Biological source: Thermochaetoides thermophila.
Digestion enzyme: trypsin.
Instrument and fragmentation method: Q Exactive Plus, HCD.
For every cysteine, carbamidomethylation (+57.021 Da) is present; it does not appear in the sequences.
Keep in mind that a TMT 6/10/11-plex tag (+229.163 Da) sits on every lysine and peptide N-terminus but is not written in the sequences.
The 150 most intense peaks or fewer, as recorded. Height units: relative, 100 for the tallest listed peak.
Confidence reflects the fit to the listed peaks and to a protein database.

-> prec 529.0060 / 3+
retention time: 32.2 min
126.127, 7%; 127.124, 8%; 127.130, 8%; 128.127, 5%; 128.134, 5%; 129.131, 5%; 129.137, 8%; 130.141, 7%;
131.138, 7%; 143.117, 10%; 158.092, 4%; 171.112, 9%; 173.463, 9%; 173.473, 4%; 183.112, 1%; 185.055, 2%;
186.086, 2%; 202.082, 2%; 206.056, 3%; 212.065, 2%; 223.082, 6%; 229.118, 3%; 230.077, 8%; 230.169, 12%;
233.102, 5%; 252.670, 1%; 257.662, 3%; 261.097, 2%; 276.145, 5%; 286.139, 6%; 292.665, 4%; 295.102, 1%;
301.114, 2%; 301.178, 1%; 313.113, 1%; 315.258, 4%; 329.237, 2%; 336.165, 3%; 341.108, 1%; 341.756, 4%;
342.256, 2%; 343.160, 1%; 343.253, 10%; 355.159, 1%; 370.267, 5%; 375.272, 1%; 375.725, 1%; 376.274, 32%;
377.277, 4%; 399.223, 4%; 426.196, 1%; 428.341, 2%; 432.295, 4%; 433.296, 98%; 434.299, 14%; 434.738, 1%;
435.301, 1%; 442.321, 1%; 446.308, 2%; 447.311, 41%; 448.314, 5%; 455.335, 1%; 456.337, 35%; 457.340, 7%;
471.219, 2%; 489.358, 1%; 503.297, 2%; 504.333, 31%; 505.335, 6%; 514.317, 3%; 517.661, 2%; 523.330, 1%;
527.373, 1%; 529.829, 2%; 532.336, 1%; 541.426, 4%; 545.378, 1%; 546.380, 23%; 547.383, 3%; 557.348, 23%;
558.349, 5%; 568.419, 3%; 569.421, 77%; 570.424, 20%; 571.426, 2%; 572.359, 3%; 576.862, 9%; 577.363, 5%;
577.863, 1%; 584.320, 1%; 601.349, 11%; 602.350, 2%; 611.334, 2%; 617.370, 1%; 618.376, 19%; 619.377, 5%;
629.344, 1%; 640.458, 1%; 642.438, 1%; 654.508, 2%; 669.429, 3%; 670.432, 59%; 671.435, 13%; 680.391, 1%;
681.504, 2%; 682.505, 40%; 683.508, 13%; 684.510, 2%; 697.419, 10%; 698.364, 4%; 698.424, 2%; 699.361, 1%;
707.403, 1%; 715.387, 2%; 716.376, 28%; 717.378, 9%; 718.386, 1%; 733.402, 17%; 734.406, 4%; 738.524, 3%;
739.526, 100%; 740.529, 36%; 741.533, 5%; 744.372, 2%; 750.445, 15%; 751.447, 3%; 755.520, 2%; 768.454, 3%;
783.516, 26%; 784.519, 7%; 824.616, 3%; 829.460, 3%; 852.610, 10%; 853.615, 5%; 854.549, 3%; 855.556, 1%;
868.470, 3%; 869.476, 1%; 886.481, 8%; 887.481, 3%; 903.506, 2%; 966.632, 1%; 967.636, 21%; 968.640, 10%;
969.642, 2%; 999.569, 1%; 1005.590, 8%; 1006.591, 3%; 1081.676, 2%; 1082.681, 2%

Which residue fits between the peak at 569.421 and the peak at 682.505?
Difference 113.084, in line with leucine or isoleucine (L/I) (residue mass 113.084).

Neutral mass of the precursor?
1583.996 Da, i.e. (m/z − 1.00728) × 3.

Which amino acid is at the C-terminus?
Lysine, symbol K.

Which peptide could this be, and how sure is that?
ILILGLDNAGK, probability 99%

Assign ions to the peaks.
126.127 -> tag reporter; 127.124 -> tag reporter; 127.130 -> tag reporter; 128.127 -> tag reporter; 128.134 -> tag reporter; 129.131 -> tag reporter; 129.137 -> tag reporter; 130.141 -> tag reporter; 131.138 -> tag reporter; 143.117 -> int LG-CO; 158.092 -> int NA-CO; 171.112 -> int LG; 186.086 -> int NA; 202.082 -> int DN-CO; 229.118 -> int LD; 230.077 -> int DN; 230.169 -> cleaved tag; 252.670 -> y3++; 286.139 -> int GLD; 301.114 -> int DNA; 301.178 -> y4-NH3++; 315.258 -> a1+; 343.160 -> int LDN; 343.253 -> b1+; 376.274 -> y1+; 377.277 -> y1+ 13C; 399.223 -> int LGLD; 428.341 -> a2+; 433.296 -> y2+; 434.299 -> y2+ 13C; 435.301 -> y2+ 13C2; 456.337 -> b2+; 457.340 -> b2+ 13C; 504.333 -> y3+; 505.335 -> y3+ 13C; 523.330 -> precursor-NH3+++; 541.426 -> a3+; 569.421 -> b3+; 570.424 -> b3+ 13C; 571.426 -> b3+ 13C2; 601.349 -> y4-NH3+; 602.350 -> y4-NH3+ 13C; 618.376 -> y4+; 619.377 -> y4+ 13C; 654.508 -> a4+; 682.505 -> b4+; 683.508 -> b4+ 13C; 684.510 -> b4+ 13C2; 715.387 -> y5-H2O+; 716.376 -> y5-NH3+; 717.378 -> y5-NH3+ 13C; 718.386 -> y5-NH3+ 13C2; 733.402 -> y5+; 734.406 -> y5+ 13C; 739.526 -> b5+; 740.529 -> b5+ 13C; 741.533 -> b5+ 13C2; 824.616 -> a6+; 829.460 -> y6-NH3+; 852.610 -> b6+; 853.615 -> b6+ 13C; 886.481 -> y7-NH3+; 887.481 -> y7-NH3+ 13C; 903.506 -> y7+; 967.636 -> b7+; 968.640 -> b7+ 13C; 969.642 -> b7+ 13C2; 999.569 -> y8-NH3+; 1081.676 -> b8+; 1082.681 -> b8+ 13C

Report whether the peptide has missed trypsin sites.
Zero missed sites.